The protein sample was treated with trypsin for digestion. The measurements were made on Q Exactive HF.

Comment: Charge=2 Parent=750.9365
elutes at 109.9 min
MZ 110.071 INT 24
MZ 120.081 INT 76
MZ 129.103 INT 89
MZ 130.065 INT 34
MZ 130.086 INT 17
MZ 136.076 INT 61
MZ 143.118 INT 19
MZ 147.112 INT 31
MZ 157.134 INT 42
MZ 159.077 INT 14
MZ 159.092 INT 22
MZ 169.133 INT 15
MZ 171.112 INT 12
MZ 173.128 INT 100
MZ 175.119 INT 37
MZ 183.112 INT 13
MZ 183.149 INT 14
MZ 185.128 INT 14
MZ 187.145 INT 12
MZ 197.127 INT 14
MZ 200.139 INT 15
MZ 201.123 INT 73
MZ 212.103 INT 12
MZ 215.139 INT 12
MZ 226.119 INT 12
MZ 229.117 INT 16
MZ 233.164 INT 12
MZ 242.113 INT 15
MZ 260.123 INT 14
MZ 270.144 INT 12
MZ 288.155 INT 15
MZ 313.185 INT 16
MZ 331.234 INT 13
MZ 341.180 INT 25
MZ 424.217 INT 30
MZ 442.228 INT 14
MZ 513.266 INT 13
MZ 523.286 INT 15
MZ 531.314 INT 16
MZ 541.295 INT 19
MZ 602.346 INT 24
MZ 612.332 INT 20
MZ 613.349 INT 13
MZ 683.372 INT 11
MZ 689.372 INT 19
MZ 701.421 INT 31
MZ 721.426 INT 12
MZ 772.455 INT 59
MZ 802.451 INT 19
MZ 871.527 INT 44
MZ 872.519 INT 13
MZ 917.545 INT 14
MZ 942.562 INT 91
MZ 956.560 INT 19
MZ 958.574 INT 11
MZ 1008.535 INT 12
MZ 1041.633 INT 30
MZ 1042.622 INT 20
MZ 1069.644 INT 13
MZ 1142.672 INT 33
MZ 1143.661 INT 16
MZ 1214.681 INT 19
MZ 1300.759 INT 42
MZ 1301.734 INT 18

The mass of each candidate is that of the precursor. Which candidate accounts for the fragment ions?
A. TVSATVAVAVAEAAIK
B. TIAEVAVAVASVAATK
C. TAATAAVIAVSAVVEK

Select A (TVSATVAVAVAEAAIK). b and y ions that find a matching peak: 13 for A, 2 for B and 3 for C.

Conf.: 99%
Fragment matches: 129.103 y1-H2O, 130.086 y1-NH3, 143.118 int VA-CO, 147.112 y1, 157.134 int AI-CO, 159.077 int SA, 171.112 int VA, 173.128 a2, 183.112 b2-H2O, 185.128 int AI, 201.123 b2, 242.113 int SAT-H2O, 260.123 int SAT, 270.144 b3-H2O, 288.155 b3, 331.234 y3, 341.180 b4-H2O, 442.228 b5-H2O, 531.314 y5, 541.295 b6-H2O, 602.346 y6, 612.332 b7-H2O, 701.421 y7, 772.455 y8, 871.527 y9, 942.562 y10, 1041.633 y11, 1142.672 y12, 1300.759 y14